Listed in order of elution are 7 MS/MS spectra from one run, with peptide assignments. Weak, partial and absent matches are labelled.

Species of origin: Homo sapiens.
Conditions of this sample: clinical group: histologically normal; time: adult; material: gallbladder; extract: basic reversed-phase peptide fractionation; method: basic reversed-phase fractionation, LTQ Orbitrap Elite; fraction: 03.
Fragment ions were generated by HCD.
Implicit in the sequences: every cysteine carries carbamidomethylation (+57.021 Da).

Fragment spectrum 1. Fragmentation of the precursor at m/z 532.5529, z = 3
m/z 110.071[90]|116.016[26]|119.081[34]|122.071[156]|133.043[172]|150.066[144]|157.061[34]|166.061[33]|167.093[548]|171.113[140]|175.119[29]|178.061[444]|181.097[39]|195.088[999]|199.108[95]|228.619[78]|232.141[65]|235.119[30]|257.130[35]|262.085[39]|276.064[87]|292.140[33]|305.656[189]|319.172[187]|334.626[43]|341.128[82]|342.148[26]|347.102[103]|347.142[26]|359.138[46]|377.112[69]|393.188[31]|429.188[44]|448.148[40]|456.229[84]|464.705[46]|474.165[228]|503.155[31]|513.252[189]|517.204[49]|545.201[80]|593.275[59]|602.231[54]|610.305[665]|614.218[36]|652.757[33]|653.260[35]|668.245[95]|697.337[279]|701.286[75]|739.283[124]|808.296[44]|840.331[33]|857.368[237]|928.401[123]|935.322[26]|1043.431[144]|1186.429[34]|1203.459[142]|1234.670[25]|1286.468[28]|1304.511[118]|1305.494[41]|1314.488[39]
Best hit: GHPTCDACSPGHSGR
Confidence in the match: secure, 99%
Alternative assignments: none
Cleavages seen: 13 of 14
Ion assignments:
mz,ion
110.071,H immonium
133.043,C(cam) immonium
167.093,a2+
171.113,int PT-CO
175.119,y1+
181.097,int PT-H2O
195.088,b2+
199.108,int PT
228.619,y4++
232.141,y2+
235.119,int HP
257.130,y5++
262.085,int TC
276.064,int CD
292.140,b3+
305.656,y6++
319.172,y3+
334.626,b6++
341.128,int PTC-H2O
347.102,int CDA
359.138,int PTC
377.112,int TCD
393.188,b4+
429.188,y8++
448.148,int TCDA
456.229,y4+
464.705,y9++
474.165,int PTCD
513.252,y5+
545.201,int PTCDA
593.275,y6-NH3+
602.231,y11++
610.305,y6+
652.757,y12++
653.260,y12++ isotope
668.245,b6+
697.337,y7+
701.286,y13++
739.283,b7+
857.368,y8+
928.401,y9+
1043.431,y10+
1186.429,y11-NH3+
1203.459,y11+
1304.511,y12+

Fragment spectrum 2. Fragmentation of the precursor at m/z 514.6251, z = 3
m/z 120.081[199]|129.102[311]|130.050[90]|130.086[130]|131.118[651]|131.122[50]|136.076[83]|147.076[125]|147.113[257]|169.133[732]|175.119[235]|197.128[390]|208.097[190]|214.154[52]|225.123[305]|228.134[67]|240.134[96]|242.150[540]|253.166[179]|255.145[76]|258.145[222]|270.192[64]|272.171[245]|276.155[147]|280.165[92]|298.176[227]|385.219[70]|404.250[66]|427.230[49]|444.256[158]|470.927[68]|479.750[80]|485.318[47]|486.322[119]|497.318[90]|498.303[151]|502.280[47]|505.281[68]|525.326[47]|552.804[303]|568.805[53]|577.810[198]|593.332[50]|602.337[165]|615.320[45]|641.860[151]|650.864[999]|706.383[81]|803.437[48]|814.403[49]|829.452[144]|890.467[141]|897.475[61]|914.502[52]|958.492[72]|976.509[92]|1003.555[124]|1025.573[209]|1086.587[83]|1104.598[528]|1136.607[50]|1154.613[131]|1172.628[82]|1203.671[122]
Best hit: LQPVTISRNEKEK
Confidence in the match: secure, 99%
Alternative assignments: none
Cleavages seen: 9 of 12
Ion assignments:
mz,ion
129.102,y1-H2O+
130.086,y1-NH3+
147.113,y1+
169.133,int PV-CO
197.128,int PV
214.154,a2+
225.123,b2-NH3+
242.150,b2+
258.145,y2-H2O+
276.155,y2+
280.165,int PVT-H2O
298.176,int PVT
404.250,y3+
502.280,y8++
552.804,y9++
593.332,y10-H2O++
602.337,y10++
641.860,y11-H2O++
650.864,y11++
706.383,y12-NH3++
803.437,y6+
890.467,y7+
1003.555,y8+
1086.587,y9-H2O+
1104.598,y9+
1203.671,y10+

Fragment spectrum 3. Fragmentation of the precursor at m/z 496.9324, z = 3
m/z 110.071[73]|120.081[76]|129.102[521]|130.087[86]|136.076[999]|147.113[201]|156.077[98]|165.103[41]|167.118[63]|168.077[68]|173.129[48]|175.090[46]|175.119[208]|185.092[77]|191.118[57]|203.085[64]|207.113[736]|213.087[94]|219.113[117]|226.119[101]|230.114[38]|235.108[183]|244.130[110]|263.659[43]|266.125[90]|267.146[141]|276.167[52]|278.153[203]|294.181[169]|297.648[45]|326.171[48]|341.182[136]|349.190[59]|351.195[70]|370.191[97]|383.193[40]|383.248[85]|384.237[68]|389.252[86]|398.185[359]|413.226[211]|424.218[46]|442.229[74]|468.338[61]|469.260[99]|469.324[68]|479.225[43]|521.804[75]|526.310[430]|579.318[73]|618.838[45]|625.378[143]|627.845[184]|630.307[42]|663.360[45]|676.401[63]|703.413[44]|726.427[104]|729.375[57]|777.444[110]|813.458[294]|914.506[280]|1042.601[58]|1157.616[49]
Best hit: YAPDKTSTVLTRH
Confidence in the match: secure, 99%
Alternative assignments: none
Cleavages seen: 11 of 12
Ion assignments:
mz,ion
110.071,H immonium
136.076,Y immonium
156.077,y1+
185.092,int PD-CO
213.087,int PD
235.108,b2+
244.130,int DK
263.659,y4++
341.182,int PDK
413.226,y3+
442.229,int PDKT
521.804,y9++
526.310,y4+
579.318,y10++
618.838,y11-H2O++
625.378,y5+
627.845,y11++
630.307,int PDKTST
663.360,y12++
726.427,y6+
813.458,y7+
914.506,y8+
1042.601,y9+

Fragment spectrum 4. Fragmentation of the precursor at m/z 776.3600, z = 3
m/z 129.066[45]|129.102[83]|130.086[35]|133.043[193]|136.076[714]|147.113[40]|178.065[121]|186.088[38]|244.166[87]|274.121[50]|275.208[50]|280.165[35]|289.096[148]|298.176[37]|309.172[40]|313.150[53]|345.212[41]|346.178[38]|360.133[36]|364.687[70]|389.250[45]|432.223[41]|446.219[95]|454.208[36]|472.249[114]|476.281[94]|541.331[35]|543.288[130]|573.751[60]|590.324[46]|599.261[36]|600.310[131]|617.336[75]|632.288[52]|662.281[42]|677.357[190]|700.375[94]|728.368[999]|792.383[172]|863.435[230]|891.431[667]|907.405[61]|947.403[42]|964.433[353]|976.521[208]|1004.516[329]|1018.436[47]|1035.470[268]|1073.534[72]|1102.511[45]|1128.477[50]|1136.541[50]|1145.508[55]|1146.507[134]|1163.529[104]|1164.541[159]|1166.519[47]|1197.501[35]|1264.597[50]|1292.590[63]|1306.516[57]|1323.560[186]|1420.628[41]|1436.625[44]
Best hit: RLSDAGQYLCQAGDDSNSNKK
Confidence in the match: secure, 99%
Alternative assignments: none
Cleavages seen: 17 of 20
Ion assignments:
mz,ion
129.066,int AG
129.102,y1-H2O+
130.086,y1-NH3+
133.043,C(cam) immonium
136.076,Y immonium
147.113,y1+
186.088,int GQ
274.121,int LC
275.208,y2+
289.096,int CQ
360.133,int CQA
364.687,b7++
389.250,y3+
446.219,b8++
454.208,y8++
472.249,b4+
476.281,y4+
543.288,b5+
573.751,y11-NH3++
590.324,y5+
600.310,b6+
662.281,y12++
677.357,y6+
700.375,a7+
728.368,b7+
792.383,y7+
863.435,a8+
891.431,b8+
907.405,y8+
947.403,y9-NH3+
964.433,y9+
976.521,a9+
1004.516,b9+
1018.436,y10-NH3+
1035.470,y10+
1145.508,y11-H2O+
1146.507,y11-NH3+
1163.529,y11+
1164.541,b10+
1323.560,y12+

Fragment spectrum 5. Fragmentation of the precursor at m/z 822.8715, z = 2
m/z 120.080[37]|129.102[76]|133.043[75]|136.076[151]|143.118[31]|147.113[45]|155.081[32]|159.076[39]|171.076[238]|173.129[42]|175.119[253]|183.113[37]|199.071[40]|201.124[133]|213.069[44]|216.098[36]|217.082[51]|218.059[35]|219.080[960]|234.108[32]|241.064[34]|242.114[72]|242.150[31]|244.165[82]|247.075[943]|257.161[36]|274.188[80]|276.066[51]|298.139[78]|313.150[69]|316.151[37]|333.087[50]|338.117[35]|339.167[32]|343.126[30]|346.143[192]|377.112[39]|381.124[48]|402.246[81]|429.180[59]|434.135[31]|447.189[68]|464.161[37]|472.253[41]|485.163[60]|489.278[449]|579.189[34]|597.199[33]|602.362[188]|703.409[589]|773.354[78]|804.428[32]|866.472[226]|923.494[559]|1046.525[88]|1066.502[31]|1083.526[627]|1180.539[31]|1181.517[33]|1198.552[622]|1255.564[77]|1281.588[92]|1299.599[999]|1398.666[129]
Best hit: DMVTDCGYTISQVR
Confidence in the match: secure, 99%
Alternative assignments: none
Cleavages seen: 12 of 13
Ion assignments:
mz,ion
133.043,C(cam) immonium
136.076,Y immonium
173.129,int VT-CO
175.119,y1+
183.113,int VT-H2O
199.071,int TD-H2O
201.124,int VT
216.098,int SQ
217.082,int TD
218.059,int CG
219.080,a2+
247.075,b2+
257.161,y2-NH3+
274.188,y2+
276.066,int DC
298.139,int VTD-H2O
316.151,int VTD
333.087,int DCG
346.143,b3+
377.112,int TDC
381.124,int CGY
402.246,y3+
429.180,b4-H2O+
434.135,int TDCG
447.189,b4+
472.253,y4-NH3+
489.278,y4+
602.362,y5+
703.409,y6+
866.472,y7+
923.494,y8+
1066.502,y9-NH3+
1083.526,y9+
1180.539,y10-H2O+
1181.517,y10-NH3+
1198.552,y10+
1281.588,y11-H2O+
1299.599,y11+
1398.666,y12+

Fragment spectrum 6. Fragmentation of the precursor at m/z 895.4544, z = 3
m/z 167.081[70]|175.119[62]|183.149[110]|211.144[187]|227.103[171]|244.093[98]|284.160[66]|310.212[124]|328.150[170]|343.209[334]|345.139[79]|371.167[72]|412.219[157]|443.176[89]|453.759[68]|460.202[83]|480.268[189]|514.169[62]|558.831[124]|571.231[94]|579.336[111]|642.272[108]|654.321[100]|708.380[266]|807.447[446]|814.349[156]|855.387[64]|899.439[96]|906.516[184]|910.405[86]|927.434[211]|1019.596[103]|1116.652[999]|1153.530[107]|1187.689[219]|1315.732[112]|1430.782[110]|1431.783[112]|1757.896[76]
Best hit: PSVQGGQCLPETN(+0.98)QAPLVVEVHPAR
Confidence in the match: favoured, 75%
Alternative assignments: PSVQGGQCLPETNQ(+0.98)APLVVEVHPAR (outside chance, 25%)
Positional isomers that this scan does not fully resolve.
Ion assignments, assuming the first:
mz,ion
167.081,b2-H2O+
175.119,y1+
183.149,int LP-CO
211.144,int LP
227.103,int PE
244.093,int N(+0.98)Q
284.160,b3+
310.212,int PLV
328.150,int PET
343.209,y3+
345.139,int TN(+0.98)Q
371.167,int QGGQ
412.219,b4+
443.176,int PETN(+0.98)
453.759,y8++
480.268,y4+
558.831,y10++
571.231,int PETN(+0.98)Q
579.336,y5+
642.272,int PETN(+0.98)QA
654.321,b7+
708.380,y6+
807.447,y7+
814.349,b8+
899.439,a9+
906.516,y8+
910.405,b9-NH3+
927.434,b9+
1019.596,y9+
1116.652,y10+
1153.530,b11+
1187.689,y11+
1430.782,y13+
1431.783,y13+ isotope

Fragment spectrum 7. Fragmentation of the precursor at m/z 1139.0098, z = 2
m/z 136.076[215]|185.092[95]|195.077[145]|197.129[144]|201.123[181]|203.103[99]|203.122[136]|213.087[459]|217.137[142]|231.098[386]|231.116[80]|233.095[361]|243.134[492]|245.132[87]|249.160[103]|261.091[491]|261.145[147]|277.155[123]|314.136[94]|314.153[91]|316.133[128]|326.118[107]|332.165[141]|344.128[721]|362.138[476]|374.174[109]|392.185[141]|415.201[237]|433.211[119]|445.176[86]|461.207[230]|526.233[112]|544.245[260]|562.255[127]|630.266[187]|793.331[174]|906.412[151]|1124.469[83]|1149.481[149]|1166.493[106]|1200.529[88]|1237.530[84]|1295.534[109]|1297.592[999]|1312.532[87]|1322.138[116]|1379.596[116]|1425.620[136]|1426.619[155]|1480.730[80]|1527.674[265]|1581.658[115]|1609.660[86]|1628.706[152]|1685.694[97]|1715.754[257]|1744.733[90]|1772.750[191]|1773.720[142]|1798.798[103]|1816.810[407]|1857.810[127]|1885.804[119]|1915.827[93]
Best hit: ETMVTSTTEPSRCEYLMEL
Confidence in the match: secure, 99%
Alternative assignments: none
Cleavages seen: 11 of 18
Ion assignments:
mz,ion
136.076,Y immonium
185.092,int PS
201.123,int VT
203.103,a2+
203.122,int MV-CO
213.087,b2-H2O+
217.137,int LM-CO
231.098,b2+
231.116,int MV
233.095,int TM
243.134,y2-H2O+
245.132,int LM
249.160,int YL-CO
261.091,int ME
261.145,y2+
277.155,int YL
314.136,int EPS
314.153,int TMV-H2O
332.165,int TMV
344.128,b3-H2O+
362.138,b3+
374.174,y3-H2O+
392.185,y3+
433.211,a4+
461.207,b4+
544.245,b5-H2O+
562.255,b5+
630.266,int PSRCE
793.331,int PSRCEY
1200.529,y9+
1297.592,y10+
1426.619,y11+
1527.674,y12+
1715.754,y14+
1772.750,b15+
1798.798,y15-H2O+
1816.810,y15+